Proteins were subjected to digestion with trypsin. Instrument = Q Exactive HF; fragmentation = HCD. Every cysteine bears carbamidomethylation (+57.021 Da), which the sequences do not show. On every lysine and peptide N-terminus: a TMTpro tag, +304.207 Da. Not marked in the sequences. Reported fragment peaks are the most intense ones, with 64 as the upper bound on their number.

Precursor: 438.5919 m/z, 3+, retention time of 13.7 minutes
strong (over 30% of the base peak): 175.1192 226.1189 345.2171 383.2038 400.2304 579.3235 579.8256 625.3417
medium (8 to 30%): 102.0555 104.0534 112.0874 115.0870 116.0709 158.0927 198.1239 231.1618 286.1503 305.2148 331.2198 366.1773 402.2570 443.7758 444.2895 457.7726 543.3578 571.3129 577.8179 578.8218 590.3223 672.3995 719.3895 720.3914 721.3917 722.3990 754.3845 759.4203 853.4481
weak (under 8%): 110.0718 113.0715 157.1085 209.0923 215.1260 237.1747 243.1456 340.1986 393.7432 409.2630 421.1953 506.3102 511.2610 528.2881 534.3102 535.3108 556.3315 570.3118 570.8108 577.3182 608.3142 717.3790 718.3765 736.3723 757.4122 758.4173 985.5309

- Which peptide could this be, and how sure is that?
  RVEPQPQR, probability 99%

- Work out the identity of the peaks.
  175.1192 [y1], 625.3417 [y5], 400.2304 [y3], 345.2171 [b3++], 383.2038 [y3-NH3], 226.1189 [internal PQ], 457.7726 [b5++], 853.4481 [y7], 112.0874 [imm. R-NH3], 543.3578 [b2-NH3], 158.0927 [y1-NH3], 672.3995 [b3-NH3], 102.0555 [imm. E], 231.1618 [b1++], 754.3845 [y6], 198.1239 [internal PQ-CO], 286.1503 [y2-NH3], 305.2148 [cleaved tag], 511.2610 [y4-NH3], 393.7432 [b4++], 608.3142 [y5-NH3], 528.2881 [y4], 736.3723 [y6-H2O], 157.1085 [y1-H2O]

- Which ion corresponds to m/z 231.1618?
  At m/z 231.1618 the ion is b1++, which denotes the first residue (R), charge 2+.

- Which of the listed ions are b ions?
  b1, b3, b4 and b5.

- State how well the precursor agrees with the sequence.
  From the calculated m/z, 438.5918, an error of +0.2 ppm follows.